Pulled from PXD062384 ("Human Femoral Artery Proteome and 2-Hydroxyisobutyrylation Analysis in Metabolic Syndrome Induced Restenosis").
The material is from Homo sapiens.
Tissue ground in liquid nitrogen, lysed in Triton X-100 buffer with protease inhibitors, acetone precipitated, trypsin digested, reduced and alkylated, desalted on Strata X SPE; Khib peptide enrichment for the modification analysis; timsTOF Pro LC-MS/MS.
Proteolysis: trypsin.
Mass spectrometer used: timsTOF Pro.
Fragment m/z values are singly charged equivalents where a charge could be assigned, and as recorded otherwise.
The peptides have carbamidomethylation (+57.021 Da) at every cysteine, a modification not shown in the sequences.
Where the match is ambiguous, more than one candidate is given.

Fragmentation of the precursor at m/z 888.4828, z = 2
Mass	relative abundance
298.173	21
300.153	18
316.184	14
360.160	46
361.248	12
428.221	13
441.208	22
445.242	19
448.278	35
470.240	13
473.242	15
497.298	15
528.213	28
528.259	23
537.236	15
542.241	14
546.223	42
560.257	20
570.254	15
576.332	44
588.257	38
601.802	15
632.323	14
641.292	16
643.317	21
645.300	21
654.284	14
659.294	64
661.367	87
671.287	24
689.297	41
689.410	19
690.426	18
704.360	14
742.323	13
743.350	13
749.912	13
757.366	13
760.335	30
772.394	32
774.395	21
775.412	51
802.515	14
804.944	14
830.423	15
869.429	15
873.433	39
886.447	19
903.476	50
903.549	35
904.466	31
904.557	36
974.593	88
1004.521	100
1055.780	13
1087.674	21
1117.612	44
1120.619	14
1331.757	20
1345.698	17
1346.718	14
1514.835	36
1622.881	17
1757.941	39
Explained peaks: b3-H2O (298.173); b3 (316.184); y3 (361.248); y4 (448.278); b5-H2O (542.241); b5 (560.257); y5 (576.332); b6-H2O (671.287); b6 (689.297); y6 (689.410); y7 (802.515); b8 (873.433); y8 (903.549); y8 M+1 (904.557); y9 (974.593); y10 (1087.674); y12 (1331.757)
Proposed sequence: TLTEDEIATILQSTLK
Certainty: 99%
Formula: C77H134N18O29
Theoretical neutral mass: 1774.9564 Da
Error: -3.0 ppm
Share of listed intensity explained: 29%
Bonds covered: 11 of 15
Species: Homo sapiens
Order taken from the database: T1-T3, T14-K16